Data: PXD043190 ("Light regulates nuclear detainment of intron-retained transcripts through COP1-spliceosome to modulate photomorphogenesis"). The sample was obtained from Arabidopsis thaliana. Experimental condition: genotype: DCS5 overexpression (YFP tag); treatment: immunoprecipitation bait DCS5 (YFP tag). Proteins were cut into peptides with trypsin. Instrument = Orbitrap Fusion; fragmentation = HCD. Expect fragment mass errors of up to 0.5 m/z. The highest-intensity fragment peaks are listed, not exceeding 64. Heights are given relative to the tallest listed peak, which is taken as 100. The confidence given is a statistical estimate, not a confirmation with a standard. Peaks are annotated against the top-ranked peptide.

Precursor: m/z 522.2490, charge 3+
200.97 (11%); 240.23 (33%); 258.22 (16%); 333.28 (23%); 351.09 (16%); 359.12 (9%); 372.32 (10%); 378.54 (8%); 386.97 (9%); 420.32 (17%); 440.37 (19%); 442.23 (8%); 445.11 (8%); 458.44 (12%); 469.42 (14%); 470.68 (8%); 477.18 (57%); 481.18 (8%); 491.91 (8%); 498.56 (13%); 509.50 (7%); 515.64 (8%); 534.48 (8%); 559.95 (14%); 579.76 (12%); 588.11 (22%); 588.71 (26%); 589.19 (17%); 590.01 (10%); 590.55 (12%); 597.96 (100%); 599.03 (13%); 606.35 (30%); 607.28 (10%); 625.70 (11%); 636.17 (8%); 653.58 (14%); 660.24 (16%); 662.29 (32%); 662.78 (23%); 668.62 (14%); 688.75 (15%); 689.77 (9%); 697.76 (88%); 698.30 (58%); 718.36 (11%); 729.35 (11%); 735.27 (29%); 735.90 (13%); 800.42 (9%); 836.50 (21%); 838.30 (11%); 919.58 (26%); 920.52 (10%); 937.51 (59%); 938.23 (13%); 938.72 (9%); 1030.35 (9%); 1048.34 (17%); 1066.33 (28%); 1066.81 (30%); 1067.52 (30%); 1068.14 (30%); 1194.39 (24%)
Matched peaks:
333.28 y3
420.32 y4
477.18 y5
606.35 y6
735.27 y7
836.50 y8
937.51 y9
469.42 y9²⁺
597.96 y11²⁺
662.29 y12²⁺
442.23 y12³⁺
697.76 y13²⁺
729.35 b7
258.22 y2-H2O
636.17 b13-H2O²⁺
607.28 y6 M+1
Best match: AVAEKETTEEGSGEK
Confidence: high, 99%
Alternative assignments: none found
Mods: none; Elemental formula: C63H105N17O29; Precursor error: -0.8 ppm; Share of listed intensity explained: 41%; Bonds covered: 10 of 14; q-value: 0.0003; Precursor neutral mass: 1563.725 Da; Peptide ends: one end was not made by the enzyme